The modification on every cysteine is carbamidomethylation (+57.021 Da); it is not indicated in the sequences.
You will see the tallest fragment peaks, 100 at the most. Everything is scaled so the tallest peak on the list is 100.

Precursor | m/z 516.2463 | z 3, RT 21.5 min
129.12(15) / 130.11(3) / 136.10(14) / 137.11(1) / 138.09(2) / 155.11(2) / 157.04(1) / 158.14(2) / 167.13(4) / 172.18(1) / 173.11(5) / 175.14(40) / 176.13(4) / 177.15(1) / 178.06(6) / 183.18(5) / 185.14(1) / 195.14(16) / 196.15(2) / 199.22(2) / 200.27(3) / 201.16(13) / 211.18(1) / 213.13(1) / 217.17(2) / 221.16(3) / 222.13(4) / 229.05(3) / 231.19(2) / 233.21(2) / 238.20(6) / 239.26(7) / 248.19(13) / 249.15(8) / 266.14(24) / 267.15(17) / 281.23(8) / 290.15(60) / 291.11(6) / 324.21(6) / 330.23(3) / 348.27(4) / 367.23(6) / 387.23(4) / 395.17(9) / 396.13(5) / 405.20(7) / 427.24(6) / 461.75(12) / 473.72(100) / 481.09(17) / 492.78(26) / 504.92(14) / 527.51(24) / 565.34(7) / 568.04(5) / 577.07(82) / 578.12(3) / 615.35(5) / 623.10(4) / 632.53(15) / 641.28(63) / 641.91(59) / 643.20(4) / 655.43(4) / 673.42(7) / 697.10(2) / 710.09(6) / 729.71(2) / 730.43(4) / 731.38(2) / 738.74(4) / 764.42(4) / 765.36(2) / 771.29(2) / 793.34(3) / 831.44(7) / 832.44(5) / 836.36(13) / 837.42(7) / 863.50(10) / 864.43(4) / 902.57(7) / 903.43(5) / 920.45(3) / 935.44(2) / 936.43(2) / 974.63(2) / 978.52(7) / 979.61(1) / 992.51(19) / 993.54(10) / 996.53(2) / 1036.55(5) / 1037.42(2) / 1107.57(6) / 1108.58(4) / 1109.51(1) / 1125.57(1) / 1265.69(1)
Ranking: {"AGHEVTVYERDDR": "secure"}
Mods: none | Precursor error: -0.1 ppm | Bonds covered: 10 of 12 | Source protein: Glutamate synthase, NADH/nadph, small subunit (MSMEG_3226, A0QXA2) | Order not shown by the fragments: T6-V7, Y8-E9
Labelled peaks: 129.12 b2+, 136.10 immonium Y, 175.14 y1+, 238.20 a3+, 266.14 b3+, 281.23 y4++, 290.15 y2+, 367.23 a4+, 387.23 y3-H2O+, 395.17 b4+, 405.20 y3+, 427.24 y6++, 473.72 y11+++, 492.78 y12+++, 527.51 y8++, 577.07 y9++, 632.53 y10-H2O++, 641.28 y10++, 710.09 y11++, 836.36 y6-NH3+, 837.42 y6-NH3+ iso1

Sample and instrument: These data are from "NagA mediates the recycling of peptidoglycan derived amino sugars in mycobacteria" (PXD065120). Sample origin: Mycolicibacterium smegmatis. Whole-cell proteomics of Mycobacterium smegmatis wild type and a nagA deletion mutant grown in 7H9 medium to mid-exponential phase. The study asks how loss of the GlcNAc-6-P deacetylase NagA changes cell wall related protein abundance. Conditions of this sample: material: whole cells; medium: Middlebrook 7H9; time: mid-exponential phase (OD600 0.8); genotype: wild type. Enzyme: trypsin. Recorded on Orbitrap Fusion. Expect fragment mass errors of up to 0.5 m/z.